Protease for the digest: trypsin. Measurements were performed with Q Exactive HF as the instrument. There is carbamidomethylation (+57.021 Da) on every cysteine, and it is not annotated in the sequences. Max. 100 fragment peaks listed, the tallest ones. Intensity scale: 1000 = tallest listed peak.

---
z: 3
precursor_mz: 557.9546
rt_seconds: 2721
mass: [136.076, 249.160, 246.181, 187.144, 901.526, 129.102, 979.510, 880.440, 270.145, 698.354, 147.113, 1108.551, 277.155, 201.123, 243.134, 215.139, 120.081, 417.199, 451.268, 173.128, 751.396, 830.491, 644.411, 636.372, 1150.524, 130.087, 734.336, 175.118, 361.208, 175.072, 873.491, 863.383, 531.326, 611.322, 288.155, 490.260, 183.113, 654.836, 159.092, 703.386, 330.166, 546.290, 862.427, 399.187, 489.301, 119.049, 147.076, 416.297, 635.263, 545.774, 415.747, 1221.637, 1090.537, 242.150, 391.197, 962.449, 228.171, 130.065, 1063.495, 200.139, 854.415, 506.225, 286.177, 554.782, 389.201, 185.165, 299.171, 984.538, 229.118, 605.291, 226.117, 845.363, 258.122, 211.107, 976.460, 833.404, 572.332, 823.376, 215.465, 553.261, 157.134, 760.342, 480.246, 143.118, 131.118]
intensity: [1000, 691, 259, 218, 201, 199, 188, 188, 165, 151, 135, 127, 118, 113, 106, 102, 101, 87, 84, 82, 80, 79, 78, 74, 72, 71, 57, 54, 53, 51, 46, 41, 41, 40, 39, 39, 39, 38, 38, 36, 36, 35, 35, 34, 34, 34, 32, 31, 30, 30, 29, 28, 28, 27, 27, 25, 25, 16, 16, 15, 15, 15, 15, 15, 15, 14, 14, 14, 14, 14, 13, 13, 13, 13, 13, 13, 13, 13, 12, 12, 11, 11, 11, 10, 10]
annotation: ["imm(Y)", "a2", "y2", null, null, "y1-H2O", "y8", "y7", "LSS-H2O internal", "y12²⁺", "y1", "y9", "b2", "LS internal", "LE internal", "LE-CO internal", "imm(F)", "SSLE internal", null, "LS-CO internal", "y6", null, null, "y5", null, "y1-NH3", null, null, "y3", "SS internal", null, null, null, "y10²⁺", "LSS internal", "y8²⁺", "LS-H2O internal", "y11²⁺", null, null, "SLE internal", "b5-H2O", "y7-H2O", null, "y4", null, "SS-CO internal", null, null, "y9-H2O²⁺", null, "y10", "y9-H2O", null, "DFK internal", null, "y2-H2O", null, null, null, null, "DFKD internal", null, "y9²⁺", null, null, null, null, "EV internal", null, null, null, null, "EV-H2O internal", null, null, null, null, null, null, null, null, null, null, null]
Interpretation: YLSSLEVEDFKDVK
Conf.: 0.99
Theoretical neutral mass: 1670.8403 Da | Precursor error: +1.0 ppm | Share of listed intensity explained: 75% | Backbone bonds with an ion: 12 of 13 | Order not shown by the fragments: Y1-L2